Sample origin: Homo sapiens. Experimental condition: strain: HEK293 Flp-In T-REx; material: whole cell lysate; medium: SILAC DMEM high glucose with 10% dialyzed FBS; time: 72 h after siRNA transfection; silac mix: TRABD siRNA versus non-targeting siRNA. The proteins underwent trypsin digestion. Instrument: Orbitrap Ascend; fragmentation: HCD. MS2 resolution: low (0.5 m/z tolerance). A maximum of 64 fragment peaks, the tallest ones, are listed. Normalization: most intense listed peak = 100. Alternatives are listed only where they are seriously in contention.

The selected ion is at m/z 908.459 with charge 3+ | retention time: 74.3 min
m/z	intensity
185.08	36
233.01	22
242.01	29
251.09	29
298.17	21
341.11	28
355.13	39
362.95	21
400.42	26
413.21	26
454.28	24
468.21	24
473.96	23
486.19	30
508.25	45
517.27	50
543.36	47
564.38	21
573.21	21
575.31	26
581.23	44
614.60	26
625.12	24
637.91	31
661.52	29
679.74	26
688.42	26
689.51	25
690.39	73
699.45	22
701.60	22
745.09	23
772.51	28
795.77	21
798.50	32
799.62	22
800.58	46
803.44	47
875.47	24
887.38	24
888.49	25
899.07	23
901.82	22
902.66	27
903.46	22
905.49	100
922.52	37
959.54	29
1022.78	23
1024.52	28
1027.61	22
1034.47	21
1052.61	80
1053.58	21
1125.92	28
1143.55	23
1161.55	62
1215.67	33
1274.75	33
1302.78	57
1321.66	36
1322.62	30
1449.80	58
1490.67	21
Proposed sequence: HLPNLLDETQIFSYFSQFGTVTR[+10.0083] [high]
Modified residues: a heavy SILAC label on R23
Intensity explained: 50%
Cleavages seen: 15 of 22
Protein: MKI67 FHA domain-interacting nucleolar phosphoprotein (NIFK, Q9BYG3)
Taxon: Homo sapiens
Peaks accounted for: 185.08 y1, 251.09 b2, 468.21 y4-H2O, 486.19 y4, 517.27 b9^2, 543.36 y5, 575.31 b5, 581.23 b10^2, 637.91 b11^2, 688.42 b6, 690.39 y6, 803.44 b7, 887.38 y8-H2O or y15-H2O^2, 888.49 y8-NH3, 902.66 parent-H2O^3, 905.49 y8, 1034.47 y9-H2O, 1052.61 y9, 1053.58 y9 M+1, 1143.55 b10-H2O, 1161.55 b10, 1215.67 y10, 1274.75 b11, 1302.78 y11, 1449.80 y12